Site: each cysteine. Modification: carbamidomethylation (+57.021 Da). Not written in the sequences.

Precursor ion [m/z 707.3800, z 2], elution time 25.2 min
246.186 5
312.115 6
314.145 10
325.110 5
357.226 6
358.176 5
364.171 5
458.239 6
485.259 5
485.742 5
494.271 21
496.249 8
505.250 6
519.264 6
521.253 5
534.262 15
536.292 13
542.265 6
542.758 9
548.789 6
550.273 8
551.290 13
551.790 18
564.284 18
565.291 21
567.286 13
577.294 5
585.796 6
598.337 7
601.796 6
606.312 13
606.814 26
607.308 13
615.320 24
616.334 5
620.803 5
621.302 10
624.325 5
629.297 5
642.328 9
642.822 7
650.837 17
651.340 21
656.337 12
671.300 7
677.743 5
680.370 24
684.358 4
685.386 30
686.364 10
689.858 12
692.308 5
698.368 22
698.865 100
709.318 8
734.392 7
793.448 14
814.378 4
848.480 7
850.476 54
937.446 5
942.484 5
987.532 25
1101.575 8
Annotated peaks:
mz,ion
496.249,y4
567.286,y5 +A
680.370,y6 +I
793.448,y7 +L
850.476,y8 +G
987.532,y9 +H
494.271,y9^2
1101.575,y10 +N
551.290,y10^2
615.320,y11^2 +Q
650.837,y12^2 +A
564.284,b5
621.302,b6 +G
734.392,b7 +L
485.259,y9-18^2
606.312,y11-18^2
606.814,y11-17^2
642.328,y12-17^2
536.292,a5
698.368,parent-18^2
698.865,parent-17^2
314.145,internal AQN
651.340,y12^2 M+1
Proposed peptide: LAQNHGLIASFSR (confidence 99%)
Modifications: none
Molecular formula: C62H100N20O18
Calculated mass: 1412.7524 Da
Share of listed intensity explained: 60%
Backbone bonds with an ion: 9 of 12
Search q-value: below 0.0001
Neutral mass: 1412.745 Da
Order taken from the database: S10-R13

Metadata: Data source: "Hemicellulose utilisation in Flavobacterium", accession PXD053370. The sample comes from Flavobacterium sp. F52. Cultures harvested at mid-late growth, lysed by boiling in LDS buffer, single SDS-PAGE gel band excised, reduced/alkylated, trypsin digested; nanoLC-ESI-MS/MS on Orbitrap Fusion, 60 min gradient, 25 cm column; MaxQuant LFQ. Conditions of this sample: strain: DSM2064 (UW101); material: whole cells; medium: minimal A medium with glucose. Digestion enzyme: trypsin. For these measurements the instrument was Orbitrap Fusion.